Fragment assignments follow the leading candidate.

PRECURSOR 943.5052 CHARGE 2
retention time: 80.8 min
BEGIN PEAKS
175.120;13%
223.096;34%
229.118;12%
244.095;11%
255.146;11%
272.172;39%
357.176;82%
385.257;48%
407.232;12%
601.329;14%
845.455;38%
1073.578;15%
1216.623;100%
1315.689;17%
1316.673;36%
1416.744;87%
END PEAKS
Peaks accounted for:
* 175.12 = y1
* 229.12 = b2
* 244.10 = DQ internal
* 255.15 = y2-NH3
* 272.17 = y2
* 357.18 = b3
* 385.26 = y3
* 601.33 = y5
* 845.46 = y7
* 1073.58 = y9
* 1216.62 = y10
* 1315.69 = y11
* 1416.74 = y12
Peptide: LDQITVE[Methyl]EVMLTDIPR
Confidence: probable, 85%
Not ruled out: other (outside chance, 15%)
Modified residues: methylation on E7 | Molecular formula: C82H140N20O28S | Monoisotopic mass: 1884.9867 Da | Intensity explained: 86% | Cleavages seen: 11 of 15 | Species: Bacillus subtilis | Measured neutral mass: 1884.996 Da | Residues whose order the peaks leave open: L1-D2, E8-V9, M10-L11, T12-D13

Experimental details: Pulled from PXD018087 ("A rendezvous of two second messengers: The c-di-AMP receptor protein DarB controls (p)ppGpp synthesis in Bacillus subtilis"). The material is from Bacillus subtilis subsp. subtilis str. 168. The sample: strain: 168; material: affinity pull-down eluate; extract: SDS-PAGE gel band, in-gel trypsin digest. Digestion protease: trypsin. Note that fragmentation was by HCD.